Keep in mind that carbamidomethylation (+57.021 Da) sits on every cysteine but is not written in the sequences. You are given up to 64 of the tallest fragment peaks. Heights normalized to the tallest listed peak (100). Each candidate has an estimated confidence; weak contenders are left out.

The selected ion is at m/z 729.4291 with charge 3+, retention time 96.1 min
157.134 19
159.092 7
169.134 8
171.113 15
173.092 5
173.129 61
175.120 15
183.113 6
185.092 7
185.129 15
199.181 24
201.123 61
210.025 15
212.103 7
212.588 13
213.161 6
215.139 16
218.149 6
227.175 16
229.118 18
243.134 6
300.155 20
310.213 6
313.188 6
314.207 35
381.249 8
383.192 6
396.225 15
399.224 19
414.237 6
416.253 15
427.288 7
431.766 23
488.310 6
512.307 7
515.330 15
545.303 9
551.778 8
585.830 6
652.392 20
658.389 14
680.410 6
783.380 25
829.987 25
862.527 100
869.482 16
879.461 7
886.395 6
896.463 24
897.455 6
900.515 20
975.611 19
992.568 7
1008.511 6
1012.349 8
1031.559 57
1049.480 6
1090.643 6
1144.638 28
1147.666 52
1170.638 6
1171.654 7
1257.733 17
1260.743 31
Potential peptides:
1. LAQTLGLEVLGDIPLHLNIR selected as M+1, 0.90
Intensity explained: 40%
Bond coverage: 13 of 19
From protein: Iron-sulfur cluster transfer protein NUBPL (NUBPL, Q8TB37)
Precursor neutral mass: 2185.265 Da (M+1 peak)
Residues the ladder does not order: L1-A2, G6-E8, P14-L15, L17-I19
Labelled peaks: y1+ = 175.12, y4+ = 515.33, y5+ = 652.39, y7+ = 862.53, y7++ = 431.77, y8+ = 975.61, y8++ = 488.31, y9+ = 1090.64, y10+ = 1147.67, y11+ = 1260.74, y12++ = 680.41, y15++ = 829.99, b2+ = 185.13, b3+ = 313.19, b4+ = 414.24, y18-NH3++ = 992.57, b4-H2O+ = 396.23, a2+ = 157.13, GLE internal = 300.16, GDIP internal = 383.19, GLEV internal = 399.22

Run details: The specimen is from Homo sapiens. The sample: material: lung tissue; clinical group: lung adenocarcinoma tumor; method: nanoLC-MS/MS, Q Exactive Plus, data-dependent, label-free. Enzyme: trypsin. Fragmentation: HCD.